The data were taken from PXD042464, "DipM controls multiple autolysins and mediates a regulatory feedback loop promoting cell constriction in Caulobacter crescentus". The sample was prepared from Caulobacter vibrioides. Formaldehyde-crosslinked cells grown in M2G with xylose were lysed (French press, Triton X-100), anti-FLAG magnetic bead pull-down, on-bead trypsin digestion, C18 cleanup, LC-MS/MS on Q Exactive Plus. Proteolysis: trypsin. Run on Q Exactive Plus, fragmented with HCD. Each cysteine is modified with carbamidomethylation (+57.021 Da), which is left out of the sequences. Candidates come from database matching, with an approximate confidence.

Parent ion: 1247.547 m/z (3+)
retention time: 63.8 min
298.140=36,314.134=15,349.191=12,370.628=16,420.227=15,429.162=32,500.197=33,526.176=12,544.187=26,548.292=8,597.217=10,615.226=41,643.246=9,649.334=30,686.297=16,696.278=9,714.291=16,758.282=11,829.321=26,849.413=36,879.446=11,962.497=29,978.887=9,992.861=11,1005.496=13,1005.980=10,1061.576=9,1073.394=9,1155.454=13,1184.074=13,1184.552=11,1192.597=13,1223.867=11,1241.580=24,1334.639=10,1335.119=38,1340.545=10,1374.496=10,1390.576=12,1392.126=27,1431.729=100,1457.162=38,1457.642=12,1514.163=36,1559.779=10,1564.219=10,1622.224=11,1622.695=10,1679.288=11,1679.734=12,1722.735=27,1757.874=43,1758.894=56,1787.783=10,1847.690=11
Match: APESDDVDEDWDIEDDHPTGAPAAMVIAETQAAMK (99%)
Bonds covered: 22 of 34 | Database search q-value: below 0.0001 | Organism: Caulobacter vibrioides
Ion assignments:
298.140=36 (b3),314.134=15 (int. PES),349.191=12 (y3),370.628=16 (unassigned),420.227=15 (y4),429.162=32 (int. PESD),500.197=33 (b5),526.176=12 (unassigned),544.187=26 (int. PESDD),548.292=8 (y5),597.217=10 (b6-18),615.226=41 (b6),643.246=9 (unassigned),649.334=30 (y6),686.297=16 (a7),696.278=9 (b7-18),714.291=16 (b7),758.282=11 (unassigned),829.321=26 (b8),849.413=36 (y8),879.446=11 (y18(2+)),962.497=29 (y9),978.887=9 (unassigned),992.861=11 (unassigned),1005.496=13 (y20(2+)),1005.980=10 (unassigned),1061.576=9 (y10),1073.394=9 (b10),1155.454=13 (b21(2+)),1184.074=13 (y23(2+)),1184.552=11 (unassigned),1192.597=13 (y11),1223.867=11 (y34(3+)),1241.580=24 (y24(2+)),1334.639=10 (y25(2+)),1335.119=38 (unassigned),1340.545=10 (b25(2+)),1374.496=10 (b12),1390.576=12 (unassigned),1392.126=27 (y26(2+)),1431.729=100 (y14),1457.162=38 (unassigned),1457.642=12 (unassigned),1514.163=36 (y28(2+)),1559.779=10 (y16),1564.219=10 (unassigned),1622.224=11 (unassigned),1622.695=10 (unassigned),1679.288=11 (unassigned),1679.734=12 (unassigned),1722.735=27 (unassigned),1757.874=43 (y18),1758.894=56 (unassigned),1787.783=10 (unassigned),1847.690=11 (unassigned)